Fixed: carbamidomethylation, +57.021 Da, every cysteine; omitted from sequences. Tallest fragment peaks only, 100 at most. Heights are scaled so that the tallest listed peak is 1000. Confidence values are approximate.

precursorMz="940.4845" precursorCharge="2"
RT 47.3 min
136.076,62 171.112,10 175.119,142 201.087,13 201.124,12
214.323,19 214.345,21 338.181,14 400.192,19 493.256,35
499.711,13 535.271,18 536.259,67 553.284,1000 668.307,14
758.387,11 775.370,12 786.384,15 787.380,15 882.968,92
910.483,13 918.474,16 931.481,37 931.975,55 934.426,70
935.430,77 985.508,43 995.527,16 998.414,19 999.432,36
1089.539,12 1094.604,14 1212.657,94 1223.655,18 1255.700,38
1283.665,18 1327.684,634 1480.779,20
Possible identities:
- DAGRGTVEVTILDPSGHR (90%)
Modifications: none | Formula: C78H130N26O28 | Matched intensity: 80% | Bonds covered: 8 of 17 | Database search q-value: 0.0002 | Protein match: Uncharacterized protein (DPMN_118122, A0A9D4JN80) | Position in protein: 183-200 | Organism: Dreissena polymorpha | Neutral mass: 1878.954 Da | Order not fixed by the main ion series: A2-R4, G5-V7, T10-L12, P14-H17
Marked peaks: y1 at 175.119; y5 at 553.284; y6 at 668.307; y9 at 995.527; y10 at 1094.604; y11 at 1223.655; y14 at 1480.779; y17^2 at 882.968; b4 at 400.192; b8 at 786.384; b12 at 1212.657; b13 at 1327.684; y5-18 at 535.271; y5-17 at 536.259; prec-18^2 at 931.481; prec-17^2 at 931.975; internal TV at 201.124

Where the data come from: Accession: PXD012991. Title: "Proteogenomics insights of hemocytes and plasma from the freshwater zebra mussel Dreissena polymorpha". Organism: Dreissena polymorpha. The protein sample was treated with trypsin for digestion. Mass spectrometer: Q Exactive.